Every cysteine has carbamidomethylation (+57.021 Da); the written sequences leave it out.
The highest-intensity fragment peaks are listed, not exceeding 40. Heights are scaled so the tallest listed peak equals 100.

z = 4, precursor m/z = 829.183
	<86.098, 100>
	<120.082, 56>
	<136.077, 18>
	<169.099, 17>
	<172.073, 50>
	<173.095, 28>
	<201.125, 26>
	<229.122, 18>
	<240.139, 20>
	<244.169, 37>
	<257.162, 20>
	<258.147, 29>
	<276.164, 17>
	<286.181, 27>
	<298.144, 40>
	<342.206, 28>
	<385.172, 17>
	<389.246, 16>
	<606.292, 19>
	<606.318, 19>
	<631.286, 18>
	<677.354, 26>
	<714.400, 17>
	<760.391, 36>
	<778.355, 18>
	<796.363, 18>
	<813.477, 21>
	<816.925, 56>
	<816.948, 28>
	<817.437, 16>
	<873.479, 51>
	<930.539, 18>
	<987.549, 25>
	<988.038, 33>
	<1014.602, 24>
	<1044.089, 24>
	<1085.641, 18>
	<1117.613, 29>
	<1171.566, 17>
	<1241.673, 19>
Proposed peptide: GNIPAESYTFFIDILLDTIRDEIAGCIEK (60%)
Measured neutral mass: 3312.703 Da
Explained peaks: y2 = 276.164, y3 = 389.246, y5 = 606.292, y13²⁺ = 760.391, y14²⁺ = 816.925, y15²⁺ = 873.479, y19²⁺ = 1117.613, y21²⁺ = 1241.673, b2 = 172.073, y2-H2O = 258.147, a3 = 257.162, int PAE = 298.144, int IDI = 342.206, imm L/I = 86.098, imm F = 120.082, imm Y = 136.077

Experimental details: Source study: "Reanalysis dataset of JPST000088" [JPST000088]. In terms of species, the sample is from Homo sapiens. Protease: trypsin. The instrument in this experiment was TripleTOF 5600.